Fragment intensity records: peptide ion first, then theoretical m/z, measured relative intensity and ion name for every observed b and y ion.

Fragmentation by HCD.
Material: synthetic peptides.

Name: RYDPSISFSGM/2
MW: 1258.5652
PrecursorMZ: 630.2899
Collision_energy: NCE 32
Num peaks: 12
150.058 979 y1
207.080 609 y2
294.112 400 y3
410.203 80 b7++
435.199 999 b3
441.180 100 y4
619.283 360 b5
732.367 769 b6
819.400 809 b7
966.468 589 b8
1053.500 440 b9
1110.521 360 b10

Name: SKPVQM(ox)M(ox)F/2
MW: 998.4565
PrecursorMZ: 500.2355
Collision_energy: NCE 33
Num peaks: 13
166.086 187 y1
216.134 999 b2
270.661 77 b5++
313.122 340 y2
313.187 22 b3
344.178 230 b6++
412.255 55 b4
460.157 351 y3
540.314 110 b5
588.216 154 y4
687.349 165 b6
784.337 724 y6
834.385 66 b7

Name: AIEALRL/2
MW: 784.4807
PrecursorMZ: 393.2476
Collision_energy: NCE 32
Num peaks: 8
132.102 20 y1
185.128 130 b2
288.203 80 y2
314.171 20 b3
401.287 50 y3
472.324 300 y4
601.367 999 y5
714.451 30 y6

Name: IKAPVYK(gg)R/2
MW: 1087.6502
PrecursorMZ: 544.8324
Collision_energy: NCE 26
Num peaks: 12
175.119 20 y1
242.186 350 b2
313.223 250 b3
388.724 150 y5++
417.257 20 y2
424.243 160 y6++
488.290 260 y7++
580.320 50 y3
679.389 30 y4
776.441 999 y5
847.478 939 y6
975.573 20 y7

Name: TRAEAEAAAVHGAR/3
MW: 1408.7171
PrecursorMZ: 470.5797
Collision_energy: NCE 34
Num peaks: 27
175.119 150 y1
220.622 669 y4++
246.156 30 y2
258.156 20 b2
265.140 20 b5++
270.156 140 y5++
303.178 529 y3
305.675 100 y6++
329.661 60 b6++
341.193 90 y7++
365.180 160 b7++
376.712 40 y8++
400.698 80 b8++
440.236 999 y4
441.233 160 y9++
458.236 130 b4
529.273 230 b5
539.305 410 y5
554.281 20 b11++
610.342 420 y6
658.315 549 b6
681.379 220 y7
729.353 539 b7
752.416 110 y8
800.390 410 b8
871.427 490 b9
970.495 160 b10

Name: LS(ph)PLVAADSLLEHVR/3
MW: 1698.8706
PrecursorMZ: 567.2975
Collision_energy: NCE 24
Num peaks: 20
175.119 40 y1
274.187 50 y2
281.090 350 b2
327.190 60 y5++
383.732 60 y6++
411.246 90 y3
427.248 160 y7++
484.762 50 y8++
520.280 120 y9++
540.289 190 y4
555.799 400 y10++
605.333 400 y11++
653.373 230 y5
661.875 160 y12++
710.401 999 y13++
793.901 100 y14++
853.489 60 y7
968.516 60 y8
1039.553 90 y9
1110.590 80 y10

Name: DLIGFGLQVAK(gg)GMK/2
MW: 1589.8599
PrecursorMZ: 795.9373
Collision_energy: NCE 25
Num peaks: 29
147.113 130 y1
229.118 440 b2
278.153 30 y2
335.175 310 y3
342.202 190 b3
399.224 290 b4
523.295 50 y9++
546.292 210 b5
577.313 170 y4
596.829 180 y10++
603.314 130 b6
625.340 729 y11++
648.350 330 y5
681.882 899 y12++
716.398 140 b7
738.424 80 y13++
747.418 280 y6
844.456 100 b8
875.477 460 y7
943.525 130 b9
988.561 220 y8
1014.562 80 b10
1045.582 999 y9
1192.651 280 y10
1249.672 929 y11
1256.700 150 b11
1313.721 10 b12
1362.756 70 y12
1444.762 70 b13

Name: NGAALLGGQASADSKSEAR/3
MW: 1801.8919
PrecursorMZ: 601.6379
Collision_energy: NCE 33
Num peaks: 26
172.072 340 b2
175.119 140 y1
243.109 769 b3
246.156 240 y2
314.146 400 b4
427.230 130 b5
462.231 150 y4
475.731 60 y9++
511.249 150 y10++
575.278 70 y11++
590.326 50 y5
603.789 180 y12++
632.300 999 y13++
677.358 310 y6
688.842 729 y14++
745.384 280 y15++
780.902 230 y16++
792.385 240 y7
816.421 50 y17++
863.422 280 y8
950.454 490 y9
1021.491 400 y10
1149.549 40 y11
1206.571 60 y12
1263.592 190 y13
1376.676 40 y14

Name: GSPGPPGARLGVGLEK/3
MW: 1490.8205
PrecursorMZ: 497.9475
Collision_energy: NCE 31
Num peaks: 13
145.061 64 b2
147.113 90 y1
276.155 38 y2
299.135 13 b4
446.261 26 y4
500.301 38 y10++
548.827 461 y11++
597.354 692 y12++
602.351 13 y6
625.864 999 y13++
674.391 372 y14++
999.595 13 y10
1096.647 90 y11

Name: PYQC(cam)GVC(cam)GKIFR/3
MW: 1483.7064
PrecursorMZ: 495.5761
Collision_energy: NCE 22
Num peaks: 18
175.119 30 y1
261.123 260 b2
310.698 20 y5++
322.187 30 y2
389.182 110 b3
390.713 80 y6++
435.271 70 y3
440.247 20 y7++
468.758 130 y8++
548.773 430 y9++
606.234 60 b5
612.802 999 y10++
620.388 100 y5
694.334 779 y11++
705.302 60 b6
780.419 100 y6
936.508 20 y8
1096.539 20 y9

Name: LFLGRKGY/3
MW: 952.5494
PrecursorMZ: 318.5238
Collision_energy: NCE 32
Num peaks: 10
182.081 70 y1
239.103 20 y2
261.160 30 b2
290.664 40 y5++
347.206 220 y6++
367.198 100 y3
420.740 30 y7++
523.299 30 y4
580.320 999 y5
693.404 390 y6

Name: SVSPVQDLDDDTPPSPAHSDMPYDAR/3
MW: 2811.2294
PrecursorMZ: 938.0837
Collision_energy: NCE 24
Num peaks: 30
187.108 363 b2
246.156 545 y2
274.140 272 b3
371.193 61 b4
470.261 91 b5
546.232 61 y9++
598.320 61 b6
621.299 91 y5
630.277 182 y11++
713.346 30 b7
722.320 61 y13++
752.340 121 y6
770.846 999 y14++
821.370 333 y15++
826.430 30 b8
867.367 30 y7
878.883 91 y16++
936.397 182 y17++
954.399 91 y8
993.910 363 y18++
1050.452 272 y19++
1091.458 30 y9
1107.966 514 y20++
1171.995 393 y21++
1221.529 121 y22++
1259.547 91 y11
1270.056 484 y23++
1272.559 61 b12
1313.572 333 y24++
1540.685 61 y14

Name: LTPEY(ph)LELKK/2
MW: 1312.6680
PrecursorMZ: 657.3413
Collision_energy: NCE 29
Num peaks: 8
147.113 30 y1
215.139 60 b2
388.292 10 y3
550.275 999 y8++
600.799 60 y9++
873.448 30 y6
1002.491 20 y7
1099.543 190 y8